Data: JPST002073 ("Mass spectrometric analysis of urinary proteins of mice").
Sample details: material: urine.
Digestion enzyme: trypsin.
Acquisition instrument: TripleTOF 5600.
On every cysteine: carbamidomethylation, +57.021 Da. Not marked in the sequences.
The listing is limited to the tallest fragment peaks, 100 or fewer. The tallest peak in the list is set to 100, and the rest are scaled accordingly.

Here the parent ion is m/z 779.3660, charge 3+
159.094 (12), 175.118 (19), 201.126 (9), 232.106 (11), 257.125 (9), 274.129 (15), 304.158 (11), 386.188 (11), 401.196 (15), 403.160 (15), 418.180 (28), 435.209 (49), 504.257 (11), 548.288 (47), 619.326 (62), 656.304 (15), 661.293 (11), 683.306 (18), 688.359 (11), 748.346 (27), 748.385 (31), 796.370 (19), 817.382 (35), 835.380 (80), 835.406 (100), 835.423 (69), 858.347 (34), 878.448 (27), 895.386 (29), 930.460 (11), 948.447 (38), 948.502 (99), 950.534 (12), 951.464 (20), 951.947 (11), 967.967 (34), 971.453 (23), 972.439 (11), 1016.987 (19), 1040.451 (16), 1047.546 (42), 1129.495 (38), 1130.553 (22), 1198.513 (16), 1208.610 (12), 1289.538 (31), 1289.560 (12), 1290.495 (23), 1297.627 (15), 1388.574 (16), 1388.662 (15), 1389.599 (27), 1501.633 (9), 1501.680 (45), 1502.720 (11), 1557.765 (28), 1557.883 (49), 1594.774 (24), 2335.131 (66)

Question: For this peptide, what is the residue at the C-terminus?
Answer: Arginine, R.

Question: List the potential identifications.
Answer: WSEPPTCLSACVISEAIMER
How sure: firm, 99%

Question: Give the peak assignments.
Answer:
imm(W) 159.094
y1 175.118
y2 304.158
b3 403.160
y3-NH3 418.180
y3 435.209
y4 548.288
y5 619.326
int PPTCLS 656.304
y7-H2O 817.382
y7 835.406
b7 858.347
y8-H2O 930.460
b9-H2O 1040.451
y9 1047.546
b10 1129.495
b11 1289.538
b12 1388.574
b13 1501.680

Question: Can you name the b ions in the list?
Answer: b3, b7, b10, b11, b12 and b13.